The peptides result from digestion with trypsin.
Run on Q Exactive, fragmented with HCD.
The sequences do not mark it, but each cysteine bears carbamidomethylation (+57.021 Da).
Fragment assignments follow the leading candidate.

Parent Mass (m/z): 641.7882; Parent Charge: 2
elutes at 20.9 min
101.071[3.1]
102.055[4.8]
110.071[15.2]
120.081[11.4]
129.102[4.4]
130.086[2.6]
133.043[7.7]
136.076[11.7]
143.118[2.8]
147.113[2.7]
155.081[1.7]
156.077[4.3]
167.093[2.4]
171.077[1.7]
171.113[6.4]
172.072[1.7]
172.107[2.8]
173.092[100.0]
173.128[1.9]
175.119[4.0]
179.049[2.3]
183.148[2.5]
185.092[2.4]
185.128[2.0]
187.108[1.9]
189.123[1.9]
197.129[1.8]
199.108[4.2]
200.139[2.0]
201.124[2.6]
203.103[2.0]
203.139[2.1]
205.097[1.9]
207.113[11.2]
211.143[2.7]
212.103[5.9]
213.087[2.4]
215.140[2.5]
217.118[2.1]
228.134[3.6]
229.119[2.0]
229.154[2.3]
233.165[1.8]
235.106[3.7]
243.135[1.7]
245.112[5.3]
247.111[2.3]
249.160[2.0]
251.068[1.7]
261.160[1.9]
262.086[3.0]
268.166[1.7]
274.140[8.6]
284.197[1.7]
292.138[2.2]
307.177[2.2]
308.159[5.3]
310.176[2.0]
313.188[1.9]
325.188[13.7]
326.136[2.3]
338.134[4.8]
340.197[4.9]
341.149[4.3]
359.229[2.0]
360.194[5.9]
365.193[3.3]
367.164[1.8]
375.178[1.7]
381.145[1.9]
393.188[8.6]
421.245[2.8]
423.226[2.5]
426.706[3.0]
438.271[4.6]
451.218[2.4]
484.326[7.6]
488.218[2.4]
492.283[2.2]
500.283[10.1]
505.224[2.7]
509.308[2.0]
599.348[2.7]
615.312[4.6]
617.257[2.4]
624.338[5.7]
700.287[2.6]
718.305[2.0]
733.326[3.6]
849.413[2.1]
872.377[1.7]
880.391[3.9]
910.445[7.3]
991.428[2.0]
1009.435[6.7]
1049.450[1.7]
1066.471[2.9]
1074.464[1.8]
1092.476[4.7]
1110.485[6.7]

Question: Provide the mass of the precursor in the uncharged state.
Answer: (m/z − 1.00728) × 2 = 1281.562 Da.

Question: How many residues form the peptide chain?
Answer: 12 amino acid residues.

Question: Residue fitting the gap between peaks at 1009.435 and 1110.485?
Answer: The separation is 101.050, consistent with threonine (T) at residue mass 101.048.

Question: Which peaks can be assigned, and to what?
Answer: y2 +PG 173.092, y3 +T 274.140, b2 +TP 199.108, b4 +GH 393.188, b7 +PEN 733.326, b7^2+ 367.164, b8 +F 880.391, b9 +E 1009.435, b9^2+ 505.224, b10 +T 1110.485, y2-18 155.081, y8-18 872.377, b4-18 375.178, b9-18 991.428, b10-18 1092.476, a2 171.113, a3 228.134, a4 365.193, int(PGH) 292.138, int(PENF) 488.218, int(PENFE) 617.257, int(PENFET) 718.305, immonium E 102.055, immonium H 110.071, immonium F 120.081

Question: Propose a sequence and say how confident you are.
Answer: TPGHPENFETPG
How sure: 0.99

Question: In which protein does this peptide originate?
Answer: Transketolase-1, chloroplastic (TKL-1, Q8RWV0, Arabidopsis thaliana), residues 175 to 186 (shared; other genes: 9).

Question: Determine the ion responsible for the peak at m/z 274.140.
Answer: m/z 274.140 corresponds to y3, i.e. the last 3 residues (TPG), charge 1+.